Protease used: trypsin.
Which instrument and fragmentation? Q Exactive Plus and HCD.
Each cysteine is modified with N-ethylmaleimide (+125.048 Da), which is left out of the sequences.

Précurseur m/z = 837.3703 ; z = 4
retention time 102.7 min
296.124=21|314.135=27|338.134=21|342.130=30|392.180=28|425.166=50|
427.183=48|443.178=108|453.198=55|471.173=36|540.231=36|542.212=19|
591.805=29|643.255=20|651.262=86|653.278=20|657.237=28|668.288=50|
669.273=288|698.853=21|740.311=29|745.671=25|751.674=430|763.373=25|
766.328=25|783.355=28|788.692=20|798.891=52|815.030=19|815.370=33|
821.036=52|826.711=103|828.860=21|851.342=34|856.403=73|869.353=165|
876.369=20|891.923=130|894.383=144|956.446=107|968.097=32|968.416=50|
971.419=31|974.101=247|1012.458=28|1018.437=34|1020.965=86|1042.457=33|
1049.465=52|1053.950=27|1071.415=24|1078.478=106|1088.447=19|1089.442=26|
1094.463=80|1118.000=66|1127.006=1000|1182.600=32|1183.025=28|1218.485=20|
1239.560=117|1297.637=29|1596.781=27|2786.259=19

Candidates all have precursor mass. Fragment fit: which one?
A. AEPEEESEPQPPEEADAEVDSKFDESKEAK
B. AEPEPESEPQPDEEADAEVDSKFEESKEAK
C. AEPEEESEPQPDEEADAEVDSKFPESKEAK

B; AEPEPESEPQPDEEADAEVDSKFEESKEAK. Matched b and y ion counts: 3 for A, 23 for B and 3 for C.

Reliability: 99%
Peak annotations:
y10 1182.600
y10++ 591.805
y11 1297.637
y12++ 698.853
y13++ 763.373
y14 1596.781
y14++ 798.891
y15++ 856.403
y16++ 891.923
y17++ 956.446
y18++ 1020.965
y19++ 1078.478
y20++ 1127.006
y20+++ 751.674
y22++ 1239.560
y22+++ 826.711
y26+++ 974.101
y28+++ 1049.465
b4 427.183
b6 653.278
b7 740.311
b8 869.353
b10 1094.463
y18-NH3++ 1012.458
y20-H2O++ 1118.000
b8-H2O 851.342
internal-PES-H2O 296.124
internal-PES 314.135
internal-PDE 342.130
internal-EPES 443.178
internal-EPEP 453.198
internal-PDEE 471.173
internal-PEPES 540.231
internal-PDEEA 542.212
internal-PDEEAD 657.237
internal-PESEPQ 668.288
internal-PEPESE 669.273